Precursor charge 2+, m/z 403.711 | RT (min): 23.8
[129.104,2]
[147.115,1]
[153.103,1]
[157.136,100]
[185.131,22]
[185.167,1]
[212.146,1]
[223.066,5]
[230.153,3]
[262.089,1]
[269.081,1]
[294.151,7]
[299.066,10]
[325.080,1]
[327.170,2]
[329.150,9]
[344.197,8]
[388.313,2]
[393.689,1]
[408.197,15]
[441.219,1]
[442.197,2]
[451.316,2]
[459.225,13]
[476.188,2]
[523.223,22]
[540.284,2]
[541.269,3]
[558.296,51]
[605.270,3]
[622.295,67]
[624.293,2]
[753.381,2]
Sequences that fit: {"AIVDNM[Oxidation]K": 0.99}
Mods: oxidation on M6 | Molecular formula: C33H59N9O12S | Calculated monoisotopic mass: 805.4004 Da | Species: Homo sapiens | Observed mass: 805.407 Da
Explained peaks: {"y1": 147.115, "y2": 294.151, "y3": 408.197, "y4": 523.223, "y5": 622.295, "b2": 185.131, "y1-18": 129.104, "y2-64": 230.153, "y3-64": 344.197, "y4-64": 459.225, "y5-64": 558.296, "y5-17": 605.270, "a2": 157.136, "int NM[Oxidation]": 262.089, "int VDN": 329.150, "int VDNM[Oxidation]": 476.188}

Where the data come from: The material is from Homo sapiens. Cleaved with trypsin. The experiment used HCD for fragmentation.